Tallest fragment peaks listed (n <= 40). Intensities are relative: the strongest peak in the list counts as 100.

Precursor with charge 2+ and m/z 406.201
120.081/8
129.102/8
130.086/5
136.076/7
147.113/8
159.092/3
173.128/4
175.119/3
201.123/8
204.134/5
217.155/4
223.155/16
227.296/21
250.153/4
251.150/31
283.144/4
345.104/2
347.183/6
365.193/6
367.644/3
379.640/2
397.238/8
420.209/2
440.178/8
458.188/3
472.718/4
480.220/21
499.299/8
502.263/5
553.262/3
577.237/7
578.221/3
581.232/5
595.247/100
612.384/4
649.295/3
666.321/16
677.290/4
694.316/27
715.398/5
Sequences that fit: {"HLNDDVV": 0.98}
Elemental formula: C34H54N10O13; Theoretical neutral mass: 810.3872 Da; Share of listed intensity explained: 62%; Protein match: Caveolin-1 (CAV1, Q03135); Organism: Homo sapiens; Observed mass: 810.387 Da; Order not fixed by the main ion series: H1-L2
Annotated peaks:
- 595.247: b5
- 251.150: b2
- 694.316: b6
- 480.220: b4
- 223.155: a2
- 666.321: a6
- 577.237: b5-H2O
- 365.193: b3
- 347.183: b3-H2O
- 217.155: y2
- 677.290: b6-NH3
- 458.188: int(LNDD)
- 578.221: b5-NH3
- 345.104: int(NDD)

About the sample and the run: The biological material was derived from Homo sapiens. Digestion was done with trypsin. Spectra were acquired by HCD fragmentation; the instrument was Orbitrap Exploris 480.